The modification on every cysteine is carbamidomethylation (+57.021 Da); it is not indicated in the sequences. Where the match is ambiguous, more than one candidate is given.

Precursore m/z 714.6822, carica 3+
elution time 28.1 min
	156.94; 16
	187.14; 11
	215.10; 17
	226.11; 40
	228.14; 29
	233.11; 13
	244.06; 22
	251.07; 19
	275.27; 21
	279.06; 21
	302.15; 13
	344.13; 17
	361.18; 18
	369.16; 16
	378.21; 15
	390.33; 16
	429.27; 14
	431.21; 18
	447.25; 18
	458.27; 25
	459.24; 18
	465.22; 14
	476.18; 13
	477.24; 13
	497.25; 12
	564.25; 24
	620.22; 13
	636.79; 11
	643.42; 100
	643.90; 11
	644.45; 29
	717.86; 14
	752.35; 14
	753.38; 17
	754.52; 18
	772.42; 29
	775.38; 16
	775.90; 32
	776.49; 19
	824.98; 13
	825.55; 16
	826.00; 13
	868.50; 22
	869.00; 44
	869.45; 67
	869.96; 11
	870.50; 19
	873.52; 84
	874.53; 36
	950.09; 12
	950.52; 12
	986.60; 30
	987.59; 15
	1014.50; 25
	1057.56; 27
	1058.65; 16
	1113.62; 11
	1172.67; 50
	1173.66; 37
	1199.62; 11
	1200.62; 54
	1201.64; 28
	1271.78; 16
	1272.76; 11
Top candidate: ENYSVDYVDAITEPGVDKK
Confidence: very high
Alternatives: none close
Precursor mass error: +3.9 ppm; Explained intensity: 43%; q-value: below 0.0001
Assigned peaks:
	156.94; 16 <?>
	187.14; 11 <?>
	215.10; 17 <?>
	226.11; 40 <b2-H2O>
	228.14; 29 <?>
	233.11; 13 <?>
	244.06; 22 <b2>
	251.07; 19 <?>
	275.27; 21 <y2>
	279.06; 21 <?>
	302.15; 13 <?>
	344.13; 17 <?>
	361.18; 18 <?>
	369.16; 16 <?>
	378.21; 15 <?>
	390.33; 16 <y3>
	429.27; 14 <?>
	431.21; 18 <?>
	447.25; 18 <?>
	458.27; 25 <?>
	459.24; 18 <?>
	465.22; 14 <?>
	476.18; 13 <b4-H2O>
	477.24; 13 <?>
	497.25; 12 <?>
	564.25; 24 <?>
	620.22; 13 <?>
	636.79; 11 <?>
	643.42; 100 <y6>
	643.90; 11 <?>
	644.45; 29 <?>
	717.86; 14 <y13 2+>
	752.35; 14 <?>
	753.38; 17 <?>
	754.52; 18 <?>
	772.42; 29 <y7>
	775.38; 16 <y14 2+>
	775.90; 32 <?>
	776.49; 19 <?>
	824.98; 13 <y15 2+>
	825.55; 16 <?>
	826.00; 13 <?>
	868.50; 22 <y16 2+>
	869.00; 44 <?>
	869.45; 67 <?>
	869.96; 11 <?>
	870.50; 19 <?>
	873.52; 84 <y8>
	874.53; 36 <y8 iso1>
	950.09; 12 <y17 2+>
	950.52; 12 <?>
	986.60; 30 <y9>
	987.59; 15 <y9 iso1>
	1014.50; 25 <?>
	1057.56; 27 <y10>
	1058.65; 16 <y10 iso1>
	1113.62; 11 <?>
	1172.67; 50 <y11>
	1173.66; 37 <y11 iso1>
	1199.62; 11 <?>
	1200.62; 54 <?>
	1201.64; 28 <?>
	1271.78; 16 <y12>
	1272.76; 11 <y12 iso1>

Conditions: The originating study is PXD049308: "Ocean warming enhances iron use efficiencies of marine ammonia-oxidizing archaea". Sample species: Nitrosopumilus maritimus SCM1. Conditions of this sample: strain: SCM1; material: whole cells; medium: trace metal clean medium with 1 mM ammonia. Protease used: trypsin. Acquired on Orbitrap Fusion. MS2 resolution: low (0.5 m/z tolerance).